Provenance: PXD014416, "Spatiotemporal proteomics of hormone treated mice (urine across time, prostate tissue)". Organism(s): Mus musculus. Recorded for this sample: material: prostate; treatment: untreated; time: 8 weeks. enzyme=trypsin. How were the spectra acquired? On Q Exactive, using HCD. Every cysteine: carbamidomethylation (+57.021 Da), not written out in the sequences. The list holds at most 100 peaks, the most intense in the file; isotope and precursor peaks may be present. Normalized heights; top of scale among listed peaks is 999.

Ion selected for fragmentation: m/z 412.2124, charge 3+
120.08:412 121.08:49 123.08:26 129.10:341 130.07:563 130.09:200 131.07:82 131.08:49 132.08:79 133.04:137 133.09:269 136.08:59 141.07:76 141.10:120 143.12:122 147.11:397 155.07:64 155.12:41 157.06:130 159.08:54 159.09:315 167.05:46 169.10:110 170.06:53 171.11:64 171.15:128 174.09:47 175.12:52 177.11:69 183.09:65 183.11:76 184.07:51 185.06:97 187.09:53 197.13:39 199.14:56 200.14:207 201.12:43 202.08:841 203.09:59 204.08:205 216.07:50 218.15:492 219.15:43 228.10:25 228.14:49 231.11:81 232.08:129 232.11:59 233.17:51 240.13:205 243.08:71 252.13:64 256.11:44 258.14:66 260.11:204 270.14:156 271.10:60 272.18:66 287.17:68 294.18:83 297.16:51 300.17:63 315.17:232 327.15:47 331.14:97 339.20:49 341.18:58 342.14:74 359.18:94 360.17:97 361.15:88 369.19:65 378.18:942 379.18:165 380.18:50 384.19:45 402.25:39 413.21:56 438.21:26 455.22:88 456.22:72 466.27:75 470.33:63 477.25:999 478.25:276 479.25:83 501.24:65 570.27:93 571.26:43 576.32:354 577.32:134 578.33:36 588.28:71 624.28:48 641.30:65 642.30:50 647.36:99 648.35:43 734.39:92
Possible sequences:
1. SNIWSAVVCAK (very strong)
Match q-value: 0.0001; Species: Mus musculus; Observed mass: 1233.615 Da; Order not shown by the fragments: S1-N2
Annotation:
mz,ion
129.10,y1-18
130.09,y1-17
131.08,int. SA-28
133.04,Imm-C(cam)
141.07,int. SA-18
143.12,int. AV-28
147.11,y1
159.08,int. SA
159.09,Imm-W
171.11,int. AV
171.15,int. VV-28
174.09,a2
184.07,b2-18
185.06,b2-17
199.14,int. VV
200.14,y2-18
201.12,y2-17
202.08,b2
203.09,b2 M+1
204.08,int. CA-28
218.15,y2
219.15,y2 M+1
228.14,int. NI
232.08,int. CA
232.11,int. VC-28
240.13,int. SAV-18
258.14,int. SAV
260.11,int. VC
272.18,int. IW-28
287.17,a3
297.16,b3-18
300.17,int. IW
315.17,b3
331.14,int. VCA
359.18,int. VVC
360.17,y3-18
361.15,y3-17
378.18,y3
379.18,y3 M+1
477.25,y4
478.25,y4 M+1
501.24,b4
570.27,b5-18
576.32,y5
577.32,y5 M+1
578.33,y5 M+2
588.28,b5
641.30,b6-18
647.36,y6
648.35,y6 M+1
734.39,y7